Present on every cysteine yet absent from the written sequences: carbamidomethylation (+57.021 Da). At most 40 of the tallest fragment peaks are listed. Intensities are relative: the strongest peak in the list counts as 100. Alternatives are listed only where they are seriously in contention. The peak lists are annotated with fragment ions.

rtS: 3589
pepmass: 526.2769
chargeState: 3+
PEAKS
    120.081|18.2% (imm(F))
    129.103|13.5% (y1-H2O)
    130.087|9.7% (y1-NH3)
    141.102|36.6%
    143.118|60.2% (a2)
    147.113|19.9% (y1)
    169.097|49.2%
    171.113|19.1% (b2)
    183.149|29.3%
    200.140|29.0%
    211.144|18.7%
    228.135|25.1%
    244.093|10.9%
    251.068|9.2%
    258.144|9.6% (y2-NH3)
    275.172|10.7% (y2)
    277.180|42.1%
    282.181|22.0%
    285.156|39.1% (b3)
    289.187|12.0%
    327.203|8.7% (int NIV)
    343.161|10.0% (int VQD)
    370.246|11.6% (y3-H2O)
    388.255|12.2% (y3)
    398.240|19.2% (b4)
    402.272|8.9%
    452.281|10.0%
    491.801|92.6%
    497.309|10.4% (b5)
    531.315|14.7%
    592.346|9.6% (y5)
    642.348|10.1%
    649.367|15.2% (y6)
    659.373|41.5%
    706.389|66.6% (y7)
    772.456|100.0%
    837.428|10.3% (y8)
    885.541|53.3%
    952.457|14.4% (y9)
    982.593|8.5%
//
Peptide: GINIVQDMGGGFLQK - very strong
Modifications: none | Molecular formula: C69H113N19O21S | Monoisotopic mass: 1575.8079 Da | Mass error: +0.6 ppm | Share of listed intensity explained: 38% | Bonds covered: 12 of 14 | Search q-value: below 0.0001 | Source protein: PTS mannose transporter subunit IID (manZ, A0A6L9JXA6) | Neutral mass: 1575.809 Da

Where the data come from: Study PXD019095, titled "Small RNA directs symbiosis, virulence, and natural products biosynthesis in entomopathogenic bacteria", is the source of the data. Sample organism: Photorhabdus laumondii. Digestion protease: trypsin. Recorded on Q Exactive.